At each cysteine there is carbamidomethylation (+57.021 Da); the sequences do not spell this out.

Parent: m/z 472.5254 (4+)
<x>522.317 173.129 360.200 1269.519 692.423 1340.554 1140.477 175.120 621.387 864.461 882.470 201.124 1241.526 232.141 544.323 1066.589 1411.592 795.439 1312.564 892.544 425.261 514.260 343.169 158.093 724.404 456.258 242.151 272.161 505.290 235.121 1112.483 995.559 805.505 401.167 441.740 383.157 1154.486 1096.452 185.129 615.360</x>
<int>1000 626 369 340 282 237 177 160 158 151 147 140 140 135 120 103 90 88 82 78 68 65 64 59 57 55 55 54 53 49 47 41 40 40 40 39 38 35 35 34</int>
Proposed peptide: TVDLREPLASLAVPHLR [0.95]
Molecular formula: C84H143N25O24
Calculated monoisotopic mass: 1886.0738 Da
Share of listed intensity explained: 52%
Bond coverage: 8 of 16
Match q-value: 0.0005
Species: Enterobacter cloacae
Identified fragments: 175.120 [y1], 425.261 [y3], 522.317 [y4], 621.387 [y5], 692.423 [y6], 805.505 [y7], 892.544 [y8], 201.124 [b2], 995.559 [b9], 158.093 [y1-NH3], 505.290 [y4-NH3], 173.129 [a2], 185.129 [internal LA], 235.121 [internal PH], 272.161 [internal LAS], 514.260 [internal DLRE]

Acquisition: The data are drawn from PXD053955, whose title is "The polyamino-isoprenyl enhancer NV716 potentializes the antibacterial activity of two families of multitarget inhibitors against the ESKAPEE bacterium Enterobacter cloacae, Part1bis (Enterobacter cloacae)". Species of origin: Enterobacter cloacae. Experimental condition: strain: ATCC 23355; material: cell lysate; extract: streptavidin enrichment of click-labelled proteins. The digesting enzyme was trypsin. MS used: Q Exactive Plus. Charge deconvolution was applied to those fragments whose charge was readable.